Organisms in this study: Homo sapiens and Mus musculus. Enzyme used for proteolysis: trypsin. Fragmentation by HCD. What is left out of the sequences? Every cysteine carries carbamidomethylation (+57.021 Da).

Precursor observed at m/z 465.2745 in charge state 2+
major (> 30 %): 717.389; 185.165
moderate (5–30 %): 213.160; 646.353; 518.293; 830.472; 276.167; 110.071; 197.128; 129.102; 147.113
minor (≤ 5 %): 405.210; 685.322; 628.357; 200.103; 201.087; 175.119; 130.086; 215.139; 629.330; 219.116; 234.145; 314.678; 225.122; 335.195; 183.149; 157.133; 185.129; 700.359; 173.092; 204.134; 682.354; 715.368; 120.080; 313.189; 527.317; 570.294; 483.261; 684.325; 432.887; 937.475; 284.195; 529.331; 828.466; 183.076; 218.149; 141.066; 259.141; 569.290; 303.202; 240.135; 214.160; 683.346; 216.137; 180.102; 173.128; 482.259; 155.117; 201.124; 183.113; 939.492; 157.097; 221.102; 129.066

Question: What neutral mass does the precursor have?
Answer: With 1.00728 as the proton mass, (m/z − 1.00728) × 2 = 928.534 Da.

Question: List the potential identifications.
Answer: VIAQLETR
P(correct): 0.99
Runners-up: none

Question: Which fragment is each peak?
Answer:
* 157.13 = internal IA-CO
* 175.12 = y1
* 185.13 = internal IA
* 185.17 = a2
* 200.10 = internal AQ
* 213.16 = b2
* 259.14 = y2-NH3
* 276.17 = y2
* 284.20 = b3
* 313.19 = internal IAQ
* 314.68 = y5-H2O²⁺
* 405.21 = y3
* 518.29 = y4
* 629.33 = y5-NH3
* 646.35 = y5
* 700.36 = y6-NH3
* 717.39 = y6
* 830.47 = y7
Probable co-eluting peptide: ELDSFTSK, charge 2, m/z 463.73; its peaks: y1 147.11, y2 234.15, y3 335.20, y4 482.26, y5 569.29, y6 684.33